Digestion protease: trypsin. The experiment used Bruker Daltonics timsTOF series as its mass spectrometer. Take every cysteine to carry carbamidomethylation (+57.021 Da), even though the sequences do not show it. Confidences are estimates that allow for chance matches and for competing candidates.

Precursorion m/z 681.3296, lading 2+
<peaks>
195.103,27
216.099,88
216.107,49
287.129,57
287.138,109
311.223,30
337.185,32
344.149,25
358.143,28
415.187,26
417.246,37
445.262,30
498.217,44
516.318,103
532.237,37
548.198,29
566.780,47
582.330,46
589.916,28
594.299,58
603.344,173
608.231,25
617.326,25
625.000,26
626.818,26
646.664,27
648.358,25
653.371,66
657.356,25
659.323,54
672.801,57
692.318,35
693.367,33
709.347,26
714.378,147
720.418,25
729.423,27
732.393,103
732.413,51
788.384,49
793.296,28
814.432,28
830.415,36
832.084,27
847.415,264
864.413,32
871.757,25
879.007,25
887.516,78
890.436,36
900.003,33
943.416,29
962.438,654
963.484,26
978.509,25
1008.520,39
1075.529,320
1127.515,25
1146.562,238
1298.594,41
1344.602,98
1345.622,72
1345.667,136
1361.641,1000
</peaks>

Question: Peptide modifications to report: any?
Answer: The answer is no.

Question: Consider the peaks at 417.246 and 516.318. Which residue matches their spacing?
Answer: The spacing comes out at 99.072. That corresponds to valine (V), residue mass 99.068.

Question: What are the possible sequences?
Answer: {"TNALDDESVIER": "almost certain"}

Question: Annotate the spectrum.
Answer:
216.099 b2
287.138 b3
417.246 y3
498.217 b5-NH3
516.318 y4
603.344 y5
714.378 y6-H2O
732.393 y6
847.415 y7
962.438 y8
1075.529 y9
1146.562 y10